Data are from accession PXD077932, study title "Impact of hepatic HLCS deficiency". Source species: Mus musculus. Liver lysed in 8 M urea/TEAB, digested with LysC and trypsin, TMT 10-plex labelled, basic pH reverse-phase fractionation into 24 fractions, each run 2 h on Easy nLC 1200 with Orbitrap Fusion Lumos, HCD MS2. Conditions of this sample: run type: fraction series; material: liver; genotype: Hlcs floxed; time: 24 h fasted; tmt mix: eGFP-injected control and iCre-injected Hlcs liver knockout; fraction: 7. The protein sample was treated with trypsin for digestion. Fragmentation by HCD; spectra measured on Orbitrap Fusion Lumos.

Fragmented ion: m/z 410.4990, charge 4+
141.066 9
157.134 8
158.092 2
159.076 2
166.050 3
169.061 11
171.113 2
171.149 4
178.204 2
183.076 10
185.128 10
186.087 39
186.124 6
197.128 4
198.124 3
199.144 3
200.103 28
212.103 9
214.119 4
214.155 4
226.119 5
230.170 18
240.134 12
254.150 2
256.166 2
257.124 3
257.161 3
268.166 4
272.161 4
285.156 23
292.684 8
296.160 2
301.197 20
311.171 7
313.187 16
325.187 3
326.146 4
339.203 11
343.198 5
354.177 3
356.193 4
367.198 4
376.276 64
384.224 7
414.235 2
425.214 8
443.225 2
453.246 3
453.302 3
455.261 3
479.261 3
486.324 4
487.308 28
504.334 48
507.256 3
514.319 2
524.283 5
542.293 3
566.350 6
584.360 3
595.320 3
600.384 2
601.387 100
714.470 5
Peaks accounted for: 601.387 -> y3, 376.276 -> y1, 504.334 -> y2, 186.087 -> b2, 200.103 -> internal-AQ, 487.308 -> y2-NH3, 285.156 -> b3, 301.197 -> y3^2+, 230.170 -> cleaved tag, 313.187 -> internal-NVV, 339.203 -> internal-QIP, 169.061 -> b2-NH3, 185.128 -> internal-AL, 141.066 -> internal-AS-H2O, 292.684 -> y3-NH3^2+, 157.134 -> internal-AL-CO, 384.224 -> b4, 186.124 -> internal-NV-CO, 524.283 -> b6-H2O, 714.470 -> y4, 343.198 -> internal-ASAL, 226.119 -> internal-PQ, 272.161 -> internal-SAL, 367.198 -> b4-NH3, 486.324 -> y2-H2O, 214.119 -> internal-NV, 171.149 -> internal-VV-CO, 595.320 -> b7-H2O, 199.144 -> internal-VV, 584.360 -> y3-NH3, 542.293 -> b6, 198.124 -> internal-PQ-CO, 257.161 -> a3, 455.261 -> b5, 158.092 -> a2, 171.113 -> internal-VA, 159.076 -> internal-AS, 256.166 -> internal-ALA, 254.150 -> internal-SAL-H2O
ID: ANVVASALAQIPQK[+229.1629] (confidence 99%)
Mods: a TMT 6/10/11-plex tag on K14
Molecular formula: C70[13C]4H128N19[15N]O21
Monoisotopic mass: 1637.9667 Da
Error: +0.1 ppm
Explained intensity: 83%
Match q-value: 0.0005
Protein: UDP-glucuronosyltransferase (Ugt2b1, Q8R084)
Protein positions: 322-335
Organism: Mus musculus
Observed mass: 1637.967 Da